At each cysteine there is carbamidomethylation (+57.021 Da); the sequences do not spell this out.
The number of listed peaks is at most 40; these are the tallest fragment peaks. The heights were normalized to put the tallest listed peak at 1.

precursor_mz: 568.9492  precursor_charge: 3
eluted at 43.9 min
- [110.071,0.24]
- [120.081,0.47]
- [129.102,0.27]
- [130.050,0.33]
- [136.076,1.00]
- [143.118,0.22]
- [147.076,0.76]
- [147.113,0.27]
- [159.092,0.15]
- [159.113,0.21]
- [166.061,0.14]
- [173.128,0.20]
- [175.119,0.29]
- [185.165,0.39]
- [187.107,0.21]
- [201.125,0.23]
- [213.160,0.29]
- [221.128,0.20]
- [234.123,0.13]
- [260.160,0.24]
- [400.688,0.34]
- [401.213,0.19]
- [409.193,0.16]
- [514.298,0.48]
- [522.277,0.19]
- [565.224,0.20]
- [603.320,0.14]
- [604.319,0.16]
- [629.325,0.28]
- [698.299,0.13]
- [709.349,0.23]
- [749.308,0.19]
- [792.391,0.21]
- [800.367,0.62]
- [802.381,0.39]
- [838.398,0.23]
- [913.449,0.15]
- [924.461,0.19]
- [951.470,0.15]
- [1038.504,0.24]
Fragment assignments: 110.071 Imm-H, 136.076 Imm-Y, 175.119 y1, 400.688 b6(2+), 401.213 y3, 409.193 b3, 514.298 y4, 522.277 b4, 629.325 y5, 792.391 y6, 800.367 b6, 913.449 b7
Interpretation: RHDLYDIYDLPER
Conf.: very high
PTMs: none; Chemical formula: C76H113N21O24; Monoisotopic mass: 1703.8267 Da; Precursor mass error: -0.6 ppm; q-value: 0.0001; Protein match: Zinc finger CCCH domain-containing protein 10 (Zc3h10, Q8R205); Protein positions: 187-199; Taxon: Mus musculus; Observed mass: 1703.826 Da

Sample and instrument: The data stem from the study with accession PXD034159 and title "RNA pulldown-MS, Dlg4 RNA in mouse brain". Sample species: Mus musculus. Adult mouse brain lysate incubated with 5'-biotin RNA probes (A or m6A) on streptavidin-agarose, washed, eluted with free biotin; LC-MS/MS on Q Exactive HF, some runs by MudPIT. Recorded for this sample: material: brain lysate; extract: RNA pulldown eluate (biotin elution). Proteolysis: trypsin. What were the spectra measured on? Q Exactive HF.